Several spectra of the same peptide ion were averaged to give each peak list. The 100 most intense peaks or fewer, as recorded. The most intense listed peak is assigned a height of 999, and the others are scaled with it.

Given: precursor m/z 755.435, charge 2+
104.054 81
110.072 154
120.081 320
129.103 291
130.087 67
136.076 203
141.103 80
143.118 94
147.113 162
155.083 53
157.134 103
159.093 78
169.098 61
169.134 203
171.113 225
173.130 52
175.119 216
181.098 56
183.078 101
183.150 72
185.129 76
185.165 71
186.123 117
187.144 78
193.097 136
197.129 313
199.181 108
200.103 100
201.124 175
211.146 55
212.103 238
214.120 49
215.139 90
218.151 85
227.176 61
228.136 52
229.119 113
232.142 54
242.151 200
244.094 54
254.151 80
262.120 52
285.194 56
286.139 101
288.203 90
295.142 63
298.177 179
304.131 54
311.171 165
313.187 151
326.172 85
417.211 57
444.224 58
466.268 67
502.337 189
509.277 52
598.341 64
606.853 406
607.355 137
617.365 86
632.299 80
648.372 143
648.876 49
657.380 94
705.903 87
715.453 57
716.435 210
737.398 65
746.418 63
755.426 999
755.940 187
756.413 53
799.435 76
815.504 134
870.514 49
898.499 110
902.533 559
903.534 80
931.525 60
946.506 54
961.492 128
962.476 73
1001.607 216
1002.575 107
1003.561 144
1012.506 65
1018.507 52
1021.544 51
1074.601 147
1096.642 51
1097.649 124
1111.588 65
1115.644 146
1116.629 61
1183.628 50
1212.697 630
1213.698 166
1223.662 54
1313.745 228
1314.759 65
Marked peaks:
mz,ion
175.12,y_1+ +R
502.34,y_4+ +LT[Methyl]V
617.37,y_5+ +D
716.44,y_6+ +V
815.50,y_7+ +V
902.53,y_8+ +S
1001.61,y_9+ +V
1115.64,y_10+ +N
1212.70,y_11+ +P
606.85,y_11++
1313.75,y_12+ +T
657.38,y_12++
705.90,y_13++ +P
197.13,b_2+ +VP
298.18,b_3+ +T
509.28,b_5+ +PN
598.34,y_11-NH3++
648.37,y_12-H2O++
169.13,a_2+
311.17,internal-PNV
607.36,y_11++ M+1
648.88,y_12-H2O++ M+1
903.53,y_8+ M+1
1116.63,y_10+ M+1
1213.70,y_11+ M+1
1314.76,y_12+ M+1
Peptide candidates:
- VPTPNVSVVDLT[Methyl]VR (prob. 99%)
Calculated mass: 1508.8562 Da; Share of listed intensity explained: 38%; Cleavages seen: 11 of 13; From protein: Glyceraldehyde-3-phosphate dehydrogenase A (gapA, P0A9B2); Stretches of unproven order: L11-V13

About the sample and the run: The biological source of the sample is Escherichia coli. The fragments were produced by HCD.